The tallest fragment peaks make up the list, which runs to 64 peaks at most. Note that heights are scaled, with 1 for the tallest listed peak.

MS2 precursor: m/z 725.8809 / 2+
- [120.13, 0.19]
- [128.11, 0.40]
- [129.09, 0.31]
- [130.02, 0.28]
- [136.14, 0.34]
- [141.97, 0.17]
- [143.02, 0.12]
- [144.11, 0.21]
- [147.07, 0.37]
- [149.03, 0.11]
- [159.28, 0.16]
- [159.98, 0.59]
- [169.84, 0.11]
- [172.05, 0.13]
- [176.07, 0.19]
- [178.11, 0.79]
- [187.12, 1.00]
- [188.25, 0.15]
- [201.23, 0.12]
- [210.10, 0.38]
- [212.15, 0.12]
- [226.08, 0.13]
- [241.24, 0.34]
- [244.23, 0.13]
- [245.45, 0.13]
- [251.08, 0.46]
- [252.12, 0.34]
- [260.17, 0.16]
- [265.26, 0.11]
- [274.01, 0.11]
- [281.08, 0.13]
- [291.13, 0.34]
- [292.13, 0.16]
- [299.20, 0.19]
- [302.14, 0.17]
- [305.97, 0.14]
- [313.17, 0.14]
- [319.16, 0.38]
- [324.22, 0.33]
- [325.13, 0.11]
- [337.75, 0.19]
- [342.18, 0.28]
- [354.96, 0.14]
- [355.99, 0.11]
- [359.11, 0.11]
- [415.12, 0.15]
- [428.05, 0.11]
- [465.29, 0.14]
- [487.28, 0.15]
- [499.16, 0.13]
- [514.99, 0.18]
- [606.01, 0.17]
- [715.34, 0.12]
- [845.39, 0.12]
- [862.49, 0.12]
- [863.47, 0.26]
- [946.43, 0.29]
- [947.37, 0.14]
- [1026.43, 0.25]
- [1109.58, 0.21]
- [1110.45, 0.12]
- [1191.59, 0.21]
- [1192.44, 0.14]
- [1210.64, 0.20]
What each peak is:
136.14 → Imm-Y
141.97 → b1+
147.07 → y1+
241.24 → b2+
260.17 → y2+
313.17 → y3-H2O+
324.22 → b3-H2O+
342.18 → b3+
487.28 → b4-H2O+
606.01 → y11++
946.43 → y9+
947.37 → y9+ isotope
1109.58 → y10+
1110.45 → y10+ isotope
1191.59 → b11+
1192.44 → b11+ isotope
1210.64 → y11+
Assignment: [Formyl]-LVTYGSDRAEALK [good]
Modifications: formylation on the N-terminus
Molecular formula: C63H103N17O22
Calculated monoisotopic mass: 1449.7464 Da
Explained intensity: 26%
Backbone bonds with an ion: 6 of 12
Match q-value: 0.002
Protein match: Propionyl-CoA carboxylase alpha chain, mitochondrial (Pcca, P14882)
Residues: 461-473
Measured neutral mass: 1449.747 Da
Stretches of unproven order: G5-A11

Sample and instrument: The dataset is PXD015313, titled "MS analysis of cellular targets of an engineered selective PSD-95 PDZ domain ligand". Species: Rattus norvegicus. Enzyme used for proteolysis: trypsin. Mass spectrometer: Orbitrap Fusion Lumos. Fragmentation method: HCD. MS2 resolution: low (0.5 m/z tolerance).